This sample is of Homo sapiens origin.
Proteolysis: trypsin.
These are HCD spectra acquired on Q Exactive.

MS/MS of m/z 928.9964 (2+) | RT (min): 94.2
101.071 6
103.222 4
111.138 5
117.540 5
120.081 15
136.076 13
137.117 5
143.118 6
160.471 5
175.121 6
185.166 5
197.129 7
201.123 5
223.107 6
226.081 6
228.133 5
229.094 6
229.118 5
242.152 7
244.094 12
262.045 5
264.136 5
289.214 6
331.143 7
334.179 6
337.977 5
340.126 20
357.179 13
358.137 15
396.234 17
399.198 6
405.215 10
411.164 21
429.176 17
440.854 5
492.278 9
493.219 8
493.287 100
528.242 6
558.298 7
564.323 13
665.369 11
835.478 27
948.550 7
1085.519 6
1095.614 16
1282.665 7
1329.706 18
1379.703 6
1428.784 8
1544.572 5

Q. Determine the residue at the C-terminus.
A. Lysine, written K.

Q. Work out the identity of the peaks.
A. {"y(4)": 396.234, "y(5) +P": 493.287, "y(6) +A": 564.323, "y(7) +T": 665.369, "y(9) +GL": 835.478, "y(10) +L": 948.550, "y(11) +F": 1095.614, "y(13) +YA": 1329.706, "y(14) +V": 1428.784, "b(2) +EN": 244.094, "b(3) +N": 358.137, "b(4) +A": 429.176, "b(5) +V": 528.242, "y(1)-H2O": 137.117, "b(2)-H2O": 226.081, "b(3)-H2O": 340.126, "b(4)-H2O": 411.164, "internal NN": 229.094, "internal AVY": 334.179, "internal NNAV": 399.198, "internal AVYA": 405.215, "immonium F": 120.081, "immonium Y": 136.076}

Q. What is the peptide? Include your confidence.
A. {"ENNAVYAFLGLTAPPGSK[Label:13C(6)15N(2)]": "90%"}

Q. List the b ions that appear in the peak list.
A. b2, b3, b4 and b5.

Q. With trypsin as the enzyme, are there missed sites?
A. The peptide contains none.